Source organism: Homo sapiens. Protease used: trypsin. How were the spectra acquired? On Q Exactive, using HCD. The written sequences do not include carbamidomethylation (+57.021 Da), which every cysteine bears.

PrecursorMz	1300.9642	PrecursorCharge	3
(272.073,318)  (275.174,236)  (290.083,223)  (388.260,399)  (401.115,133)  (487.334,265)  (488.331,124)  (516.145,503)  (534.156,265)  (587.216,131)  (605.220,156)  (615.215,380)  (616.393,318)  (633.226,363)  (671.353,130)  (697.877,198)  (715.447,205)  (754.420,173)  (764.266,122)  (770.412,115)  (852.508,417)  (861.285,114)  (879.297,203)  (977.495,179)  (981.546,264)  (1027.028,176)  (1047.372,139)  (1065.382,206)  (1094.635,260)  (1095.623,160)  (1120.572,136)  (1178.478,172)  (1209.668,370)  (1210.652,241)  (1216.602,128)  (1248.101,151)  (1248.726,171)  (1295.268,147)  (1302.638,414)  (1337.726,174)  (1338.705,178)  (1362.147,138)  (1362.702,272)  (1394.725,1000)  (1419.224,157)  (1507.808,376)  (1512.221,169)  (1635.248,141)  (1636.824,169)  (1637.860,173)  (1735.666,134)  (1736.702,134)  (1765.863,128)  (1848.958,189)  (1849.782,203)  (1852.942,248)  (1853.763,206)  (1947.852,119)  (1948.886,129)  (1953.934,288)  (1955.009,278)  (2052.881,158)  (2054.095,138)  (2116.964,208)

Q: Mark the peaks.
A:
275.174 y2
388.260 y3
487.334 y4
715.447 y6
852.508 y7
981.546 y8
1094.635 y9
1209.668 y10
1337.726 y11
1394.725 y12
697.877 y12(2+)
1507.808 y13
754.420 y13(2+)
1852.942 y16
977.495 y17(2+)
1027.028 y18(2+)
290.083 b2
534.156 b4
633.226 b5
764.266 b6
879.297 b7
1065.382 b8
1178.478 b9
1735.666 b14
1947.852 b16
272.073 b2-H2O
401.115 b3-H2O
516.145 b4-H2O
615.215 b5-H2O
861.285 b7-H2O
1047.372 b8-H2O
1295.268 prec-NH3(3+)

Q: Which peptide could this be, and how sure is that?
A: ECEDVMDWINDKEAIVTSEELGQDLEHVEVLQK (0.99)

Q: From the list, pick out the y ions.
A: y2, y3, y4, y6, y7, y8, y9, y10, y11, y12, y13, y16, y17 and y18.

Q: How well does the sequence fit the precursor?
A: The mass error is +16.1 ppm, as the calculated m/z is 1300.9433.

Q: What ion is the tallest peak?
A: The peak at m/z 1394.725 is assigned to y12, which represents the last 12 residues (GQDLEHVEVLQK), charge 1+.